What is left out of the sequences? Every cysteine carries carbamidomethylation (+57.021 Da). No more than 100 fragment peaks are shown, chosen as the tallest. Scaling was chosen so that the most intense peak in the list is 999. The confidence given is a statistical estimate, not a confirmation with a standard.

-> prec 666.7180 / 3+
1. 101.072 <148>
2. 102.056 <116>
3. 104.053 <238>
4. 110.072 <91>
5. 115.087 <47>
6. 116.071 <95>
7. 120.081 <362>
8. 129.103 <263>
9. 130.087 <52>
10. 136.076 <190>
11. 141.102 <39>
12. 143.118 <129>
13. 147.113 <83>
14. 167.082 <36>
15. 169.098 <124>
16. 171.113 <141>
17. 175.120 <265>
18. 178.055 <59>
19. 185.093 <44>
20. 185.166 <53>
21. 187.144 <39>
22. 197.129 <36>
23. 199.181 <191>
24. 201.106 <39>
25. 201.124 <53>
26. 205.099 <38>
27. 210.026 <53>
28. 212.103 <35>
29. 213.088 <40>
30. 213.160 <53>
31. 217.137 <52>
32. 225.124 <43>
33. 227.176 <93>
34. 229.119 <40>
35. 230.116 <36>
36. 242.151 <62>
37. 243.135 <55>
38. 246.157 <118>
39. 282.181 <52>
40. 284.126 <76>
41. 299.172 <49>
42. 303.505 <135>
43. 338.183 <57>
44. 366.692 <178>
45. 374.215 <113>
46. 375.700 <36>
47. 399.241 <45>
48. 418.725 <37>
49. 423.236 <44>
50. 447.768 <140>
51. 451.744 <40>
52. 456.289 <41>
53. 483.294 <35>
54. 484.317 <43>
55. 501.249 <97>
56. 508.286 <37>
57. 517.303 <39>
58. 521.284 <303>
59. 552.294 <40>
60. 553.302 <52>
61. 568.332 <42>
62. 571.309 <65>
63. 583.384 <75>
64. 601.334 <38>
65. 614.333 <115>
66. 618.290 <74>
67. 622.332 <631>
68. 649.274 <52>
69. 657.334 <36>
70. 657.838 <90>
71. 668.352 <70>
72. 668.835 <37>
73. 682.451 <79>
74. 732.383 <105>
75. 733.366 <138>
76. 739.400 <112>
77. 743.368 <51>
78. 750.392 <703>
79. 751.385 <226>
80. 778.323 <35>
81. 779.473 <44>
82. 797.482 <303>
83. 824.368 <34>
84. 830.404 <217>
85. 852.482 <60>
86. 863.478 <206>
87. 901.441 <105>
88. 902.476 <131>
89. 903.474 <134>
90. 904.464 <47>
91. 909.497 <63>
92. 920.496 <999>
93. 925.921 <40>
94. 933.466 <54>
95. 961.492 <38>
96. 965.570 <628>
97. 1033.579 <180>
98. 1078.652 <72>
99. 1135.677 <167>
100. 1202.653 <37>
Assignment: IIKEVVDPAIGLQTFQAR
Certainty: 99%
PTMs: none
Error: +0.6 ppm
Explained intensity: 66%
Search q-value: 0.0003
Protein: Succinate--CoA ligase [ADP-forming] subunit beta (sucC, A0ABT6THP0)
Precursor neutral mass: 1997.132 Da
Fragment ions: 175.120 y1, 246.157 y2, 374.215 y3, 521.284 y4, 622.332 y5, 750.392 y6, 375.700 y6 2+, 863.478 y7, 920.496 y8, 1033.579 y9, 601.334 y11 2+, 227.176 b2, 484.317 b4, 583.384 b5, 682.451 b6, 797.482 b7, 399.241 b7 2+, 447.768 b8 2+, 965.570 b9, 483.294 b9 2+, 1078.652 b10, 1135.677 b11, 732.383 y6-H2O, 733.366 y6-NH3, 366.692 y6-H2O 2+, 423.236 y7-H2O 2+, 903.474 y8-NH3, 451.744 y8-H2O 2+, 508.286 y9-H2O 2+, 779.473 b7-H2O, 199.181 a2, 141.102 int(PA-CO), 143.118 int(IG-CO), 169.098 int(PA), 171.113 int(IG), 185.093 int(DP-CO), 201.124 int(EV-CO), 212.103 int(QT-H2O), 213.088 int(DP), 229.119 int(EV), 230.116 int(QT), 242.151 int(LQ), 282.181 int(PAI), 284.126 int(DPA), 299.172 int(GLQ), 101.072 imm Q, 102.056 imm E, 120.081 imm F

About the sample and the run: The biological source of the sample is Cohnella sp. A xanthan-degrading Cohnella sp. isolate from spoiled food thickener was grown on LB, glucose mineral medium or xanthan mineral medium. Culture supernatant secretomes (three biological replicates per medium) were compared by label-free proteomics to find xanthan-induced enzymes, leading to the xanthanase CspXan9 and its novel CBM66 xanthan-binding module. Sample details: strain: 56 VKM B-36720; genome: JAZDQE000000000; material: culture supernatant (secretome); extract: in-gel tryptic digest. Proteolysis: trypsin. Spectra were recorded on Q Exactive HF using HCD fragmentation.